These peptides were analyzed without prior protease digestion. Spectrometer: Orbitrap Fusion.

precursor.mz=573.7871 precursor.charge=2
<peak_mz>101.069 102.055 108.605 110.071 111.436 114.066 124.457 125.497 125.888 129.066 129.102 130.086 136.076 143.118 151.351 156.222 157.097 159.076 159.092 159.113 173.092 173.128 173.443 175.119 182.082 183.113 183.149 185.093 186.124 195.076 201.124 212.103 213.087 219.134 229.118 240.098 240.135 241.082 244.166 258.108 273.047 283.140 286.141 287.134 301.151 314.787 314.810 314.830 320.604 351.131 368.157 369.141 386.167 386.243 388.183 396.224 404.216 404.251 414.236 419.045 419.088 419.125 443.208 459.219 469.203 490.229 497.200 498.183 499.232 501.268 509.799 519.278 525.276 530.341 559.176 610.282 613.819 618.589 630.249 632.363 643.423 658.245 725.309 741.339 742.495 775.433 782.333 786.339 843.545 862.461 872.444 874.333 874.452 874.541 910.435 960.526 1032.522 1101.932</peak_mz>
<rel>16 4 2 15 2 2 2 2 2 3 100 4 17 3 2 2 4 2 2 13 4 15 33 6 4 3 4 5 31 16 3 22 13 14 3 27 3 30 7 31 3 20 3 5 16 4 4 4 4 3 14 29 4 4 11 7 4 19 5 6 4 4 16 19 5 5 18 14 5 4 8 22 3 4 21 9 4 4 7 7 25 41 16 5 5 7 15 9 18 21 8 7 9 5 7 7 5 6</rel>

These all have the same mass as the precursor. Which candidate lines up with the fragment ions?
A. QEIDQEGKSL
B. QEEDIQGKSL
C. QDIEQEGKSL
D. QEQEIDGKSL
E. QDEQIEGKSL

Final answer: D, QEQEIDGKSL.

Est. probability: 0.99
Peak annotations:
E immonium	102.055
y2-H2O	201.124
y2	219.134
b2-H2O	240.098
b2-NH3	241.082
b2	258.108
internal-IDG	286.141
internal-DGK	301.151
b3-H2O	368.157
b3-NH3	369.141
b3	386.167
y4-H2O	386.243
internal-DGKS	388.183
y4	404.251
internal-IDGK	414.236
b4-H2O	497.200
b4-NH3	498.183
b9-H2O 2+	499.232
y5-H2O	501.268
y5	519.278
b5-H2O	610.282
y6	632.363
b6-H2O	725.309
b7-H2O	782.333
y8-NH3	872.444
b8-H2O	910.435